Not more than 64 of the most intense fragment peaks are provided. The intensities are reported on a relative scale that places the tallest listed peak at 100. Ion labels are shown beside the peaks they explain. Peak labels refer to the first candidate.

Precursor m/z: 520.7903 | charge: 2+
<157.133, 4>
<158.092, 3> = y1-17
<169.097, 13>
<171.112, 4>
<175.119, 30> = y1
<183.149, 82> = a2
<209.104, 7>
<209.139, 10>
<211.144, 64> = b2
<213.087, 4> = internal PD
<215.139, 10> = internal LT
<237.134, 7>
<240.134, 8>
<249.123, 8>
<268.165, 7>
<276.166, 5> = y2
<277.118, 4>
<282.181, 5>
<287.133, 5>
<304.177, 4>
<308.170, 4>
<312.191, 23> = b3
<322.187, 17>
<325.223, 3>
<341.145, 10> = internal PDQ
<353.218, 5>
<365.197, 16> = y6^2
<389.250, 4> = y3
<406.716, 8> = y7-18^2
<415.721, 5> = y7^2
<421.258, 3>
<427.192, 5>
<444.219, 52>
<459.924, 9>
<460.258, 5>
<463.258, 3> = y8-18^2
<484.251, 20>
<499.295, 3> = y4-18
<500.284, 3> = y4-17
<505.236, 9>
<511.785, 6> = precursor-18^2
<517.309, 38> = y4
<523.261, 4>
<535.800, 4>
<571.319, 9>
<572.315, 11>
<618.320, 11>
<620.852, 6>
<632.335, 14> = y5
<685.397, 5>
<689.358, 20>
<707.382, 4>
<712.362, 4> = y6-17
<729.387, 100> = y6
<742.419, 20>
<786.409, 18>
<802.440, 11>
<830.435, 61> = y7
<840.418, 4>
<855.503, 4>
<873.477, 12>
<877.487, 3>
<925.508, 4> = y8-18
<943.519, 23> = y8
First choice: PLTPDQITR (0.99)
Modifications: none
Calculated mass: 1039.5662 Da
Intensity explained: 59%
Bonds covered: 8 of 8
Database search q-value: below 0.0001
Protein match: Nucleotidyltransferase/CBS/cyclic nucleotide-binding domain protein (SPO1809, Q5LSF9)
Position in protein: 2-10
Measured neutral mass: 1039.566 Da
Further peaks fit a co-eluting peptide: APALALSGGER (2+), giving b2 169.097, b3 240.134, b4 353.218, y5 505.236, y6 618.320, y7 689.358, y8 802.440, y9 873.477

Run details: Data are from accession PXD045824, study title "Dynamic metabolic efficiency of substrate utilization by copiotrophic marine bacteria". Species listed for the study: Alteromonas macleodii and Ruegeria pomeroyi DSS-3. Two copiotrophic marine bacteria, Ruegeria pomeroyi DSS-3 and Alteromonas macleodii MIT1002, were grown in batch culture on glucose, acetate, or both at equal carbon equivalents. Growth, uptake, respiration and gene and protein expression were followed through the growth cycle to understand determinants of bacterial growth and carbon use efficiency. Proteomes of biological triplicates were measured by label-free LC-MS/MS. Conditions of this sample: strain: DSS-3; material: cells; medium: acetate. Proteins were cut into peptides with trypsin. What were the spectra measured on? Orbitrap Fusion.